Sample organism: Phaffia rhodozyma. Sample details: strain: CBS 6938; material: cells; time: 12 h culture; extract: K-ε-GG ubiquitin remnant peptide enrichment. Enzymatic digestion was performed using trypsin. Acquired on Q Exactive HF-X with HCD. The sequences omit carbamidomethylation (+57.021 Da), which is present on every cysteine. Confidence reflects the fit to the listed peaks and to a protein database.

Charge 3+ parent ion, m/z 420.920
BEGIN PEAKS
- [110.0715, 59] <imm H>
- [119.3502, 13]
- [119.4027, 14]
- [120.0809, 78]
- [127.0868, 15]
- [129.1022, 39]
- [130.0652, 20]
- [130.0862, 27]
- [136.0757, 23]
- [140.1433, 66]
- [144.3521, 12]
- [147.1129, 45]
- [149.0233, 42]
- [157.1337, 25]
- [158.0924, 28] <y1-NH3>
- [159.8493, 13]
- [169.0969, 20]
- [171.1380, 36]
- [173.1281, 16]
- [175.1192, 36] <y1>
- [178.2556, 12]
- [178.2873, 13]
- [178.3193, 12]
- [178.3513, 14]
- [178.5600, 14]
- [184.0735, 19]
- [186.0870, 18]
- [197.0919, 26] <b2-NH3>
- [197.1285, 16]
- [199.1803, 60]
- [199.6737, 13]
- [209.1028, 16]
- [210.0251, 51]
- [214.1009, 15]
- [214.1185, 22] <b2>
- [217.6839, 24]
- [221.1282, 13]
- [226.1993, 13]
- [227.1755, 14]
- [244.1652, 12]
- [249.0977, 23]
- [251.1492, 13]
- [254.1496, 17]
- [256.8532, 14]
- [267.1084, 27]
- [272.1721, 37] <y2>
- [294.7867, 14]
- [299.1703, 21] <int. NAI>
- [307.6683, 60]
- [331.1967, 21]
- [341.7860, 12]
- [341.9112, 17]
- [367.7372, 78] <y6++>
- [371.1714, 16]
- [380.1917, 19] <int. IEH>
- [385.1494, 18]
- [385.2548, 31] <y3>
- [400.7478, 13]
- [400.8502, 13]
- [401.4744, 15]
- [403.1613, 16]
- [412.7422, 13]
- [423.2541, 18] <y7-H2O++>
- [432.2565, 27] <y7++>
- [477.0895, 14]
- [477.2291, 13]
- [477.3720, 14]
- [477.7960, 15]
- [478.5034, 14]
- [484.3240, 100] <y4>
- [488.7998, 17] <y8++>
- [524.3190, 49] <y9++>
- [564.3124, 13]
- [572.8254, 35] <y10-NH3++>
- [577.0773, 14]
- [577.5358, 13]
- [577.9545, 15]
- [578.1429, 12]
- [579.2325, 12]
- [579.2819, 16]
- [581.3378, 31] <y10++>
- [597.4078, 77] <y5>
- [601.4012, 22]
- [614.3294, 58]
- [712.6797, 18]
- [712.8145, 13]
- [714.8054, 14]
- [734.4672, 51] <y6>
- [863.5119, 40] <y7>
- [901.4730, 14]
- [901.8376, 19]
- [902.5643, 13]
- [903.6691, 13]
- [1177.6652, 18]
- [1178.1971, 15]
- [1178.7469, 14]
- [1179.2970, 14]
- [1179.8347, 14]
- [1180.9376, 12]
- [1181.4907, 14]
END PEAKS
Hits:
  VNAIEHIVIPR, 99%
PTMs: none
Chemical formula: C57H97N17O15
Calculated monoisotopic mass: 1259.7350 Da
Backbone bonds with an ion: 10 of 10
Source protein: Vacuolar atp synthase subunit d (A0A0F7SPA5)
Residues: 165-175
Organism: Phaffia rhodozyma